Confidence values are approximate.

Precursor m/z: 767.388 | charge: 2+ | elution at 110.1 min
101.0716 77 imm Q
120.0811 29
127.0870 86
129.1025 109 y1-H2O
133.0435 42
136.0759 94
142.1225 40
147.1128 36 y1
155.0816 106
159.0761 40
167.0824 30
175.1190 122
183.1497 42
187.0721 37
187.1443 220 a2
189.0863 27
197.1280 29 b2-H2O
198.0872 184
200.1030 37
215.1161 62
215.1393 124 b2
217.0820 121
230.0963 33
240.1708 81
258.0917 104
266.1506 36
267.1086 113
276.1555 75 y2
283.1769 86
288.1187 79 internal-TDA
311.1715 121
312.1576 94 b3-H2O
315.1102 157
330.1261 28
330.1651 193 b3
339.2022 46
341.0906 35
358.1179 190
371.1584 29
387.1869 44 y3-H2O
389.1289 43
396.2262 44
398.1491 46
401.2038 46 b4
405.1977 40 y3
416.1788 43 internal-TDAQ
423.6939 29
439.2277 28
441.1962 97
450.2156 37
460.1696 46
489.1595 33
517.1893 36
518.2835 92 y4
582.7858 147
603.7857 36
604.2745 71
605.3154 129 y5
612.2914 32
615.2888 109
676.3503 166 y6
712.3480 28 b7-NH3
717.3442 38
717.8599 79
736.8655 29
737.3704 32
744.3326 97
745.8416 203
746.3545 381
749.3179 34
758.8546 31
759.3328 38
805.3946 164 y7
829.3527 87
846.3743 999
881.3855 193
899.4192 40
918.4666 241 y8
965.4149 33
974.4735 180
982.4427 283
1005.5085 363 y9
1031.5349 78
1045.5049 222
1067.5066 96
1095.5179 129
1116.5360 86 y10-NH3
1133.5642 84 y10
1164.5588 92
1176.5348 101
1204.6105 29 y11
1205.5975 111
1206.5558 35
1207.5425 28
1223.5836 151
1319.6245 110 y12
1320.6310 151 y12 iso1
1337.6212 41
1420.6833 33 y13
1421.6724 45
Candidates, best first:
  ITDAQSLEASLEEK [0.99]
Modified residues: none
Calculated monoisotopic mass: 1532.7570 Da
Bonds covered: 13 of 13
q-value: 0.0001

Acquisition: Digestion enzyme: trypsin. Instrument: Q Exactive.